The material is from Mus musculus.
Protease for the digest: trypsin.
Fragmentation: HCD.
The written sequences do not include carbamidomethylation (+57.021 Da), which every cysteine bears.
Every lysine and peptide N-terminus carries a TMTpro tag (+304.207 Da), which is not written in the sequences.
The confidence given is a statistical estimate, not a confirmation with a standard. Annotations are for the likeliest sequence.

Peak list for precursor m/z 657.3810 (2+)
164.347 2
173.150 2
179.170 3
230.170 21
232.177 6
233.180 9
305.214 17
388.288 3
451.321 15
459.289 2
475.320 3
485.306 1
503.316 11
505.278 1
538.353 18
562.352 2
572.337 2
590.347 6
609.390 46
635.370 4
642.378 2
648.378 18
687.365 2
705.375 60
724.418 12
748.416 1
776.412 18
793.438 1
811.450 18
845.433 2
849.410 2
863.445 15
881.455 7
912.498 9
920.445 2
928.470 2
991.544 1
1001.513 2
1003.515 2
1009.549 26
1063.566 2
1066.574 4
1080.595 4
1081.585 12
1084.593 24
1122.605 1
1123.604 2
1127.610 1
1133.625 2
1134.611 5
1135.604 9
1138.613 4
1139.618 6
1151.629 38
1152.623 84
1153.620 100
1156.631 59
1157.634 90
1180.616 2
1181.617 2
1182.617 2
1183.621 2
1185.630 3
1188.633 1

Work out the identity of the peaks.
{"y1 +K": 451.321, "y2 +S": 538.353, "y3 +A": 609.390, "y4 +D": 724.418, "y5 +S": 811.450, "y6 +T": 912.498, "b2 +PT": 503.316, "b3 +S": 590.347, "b4 +D": 705.375, "b5 +A": 776.412, "b6 +S": 863.445, "y5-H2O": 793.438, "b2-H2O": 485.306, "b3-H2O": 572.337, "b4-H2O": 687.365, "b6-H2O": 845.433, "a2": 475.320, "a3": 562.352, "a5": 748.416, "precursor-H2O++": 648.378, "cleaved tag": 305.214}

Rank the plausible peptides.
{"PTSDASK": "99%"}

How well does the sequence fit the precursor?
Error in ppm: -0.7 (calculated m/z 657.3815).

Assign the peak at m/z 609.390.
You are looking at y3 at m/z 609.390, which corresponds to the last 3 residues (ASK), charge 1+.

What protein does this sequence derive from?
Microtubule-associated protein 6 (Map6, Q7TSJ2), residues 573 to 579.